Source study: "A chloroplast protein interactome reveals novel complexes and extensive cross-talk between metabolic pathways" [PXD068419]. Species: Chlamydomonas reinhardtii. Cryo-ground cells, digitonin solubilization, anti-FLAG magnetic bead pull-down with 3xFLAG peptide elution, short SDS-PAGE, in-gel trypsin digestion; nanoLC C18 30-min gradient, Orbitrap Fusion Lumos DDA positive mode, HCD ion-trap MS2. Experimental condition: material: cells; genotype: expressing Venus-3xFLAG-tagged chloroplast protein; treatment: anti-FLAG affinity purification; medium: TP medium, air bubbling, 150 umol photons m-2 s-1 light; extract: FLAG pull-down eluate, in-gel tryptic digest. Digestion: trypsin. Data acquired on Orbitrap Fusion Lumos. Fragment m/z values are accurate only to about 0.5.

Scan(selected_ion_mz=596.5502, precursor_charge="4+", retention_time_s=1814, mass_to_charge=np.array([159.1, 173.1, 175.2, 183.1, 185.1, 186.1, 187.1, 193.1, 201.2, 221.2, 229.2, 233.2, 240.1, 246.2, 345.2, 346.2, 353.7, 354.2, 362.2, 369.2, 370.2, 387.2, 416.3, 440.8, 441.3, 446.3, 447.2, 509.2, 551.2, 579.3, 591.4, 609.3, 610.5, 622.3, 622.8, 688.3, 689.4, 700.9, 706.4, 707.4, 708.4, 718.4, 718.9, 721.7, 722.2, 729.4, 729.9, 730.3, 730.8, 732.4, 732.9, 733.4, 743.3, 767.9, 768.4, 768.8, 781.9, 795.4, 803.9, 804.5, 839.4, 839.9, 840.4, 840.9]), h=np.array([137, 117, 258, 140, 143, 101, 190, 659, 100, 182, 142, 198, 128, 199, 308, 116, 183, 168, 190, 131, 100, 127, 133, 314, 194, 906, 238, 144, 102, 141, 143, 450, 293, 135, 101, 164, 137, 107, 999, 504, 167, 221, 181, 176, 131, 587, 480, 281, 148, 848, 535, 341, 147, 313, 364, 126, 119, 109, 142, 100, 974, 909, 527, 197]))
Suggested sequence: GYGYLEDRRPAANVDPYTVAR (prob. 0.99)
Mods: none
Elemental formula: C105H159N31O33
Monoisotopic mass: 2382.1717 Da
Explained intensity: 42%
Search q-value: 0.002
Measured neutral mass: 2382.172 Da
Order not shown by the fragments: G1-Y2, G3-N13
Peak labels: {"y3^2": 173.1, "y1": 175.2, "a2": 193.1, "b2": 221.2, "y2-NH3": 229.2, "y2": 246.2, "y3": 345.2, "y6^2": 353.7, "y4": 446.3, "y4 13C": 447.2, "y5-H2O": 591.4, "y5": 609.3, "y6": 706.4, "y6 13C": 707.4, "b13^2": 732.4, "b14^2": 781.9, "b15^2": 839.4}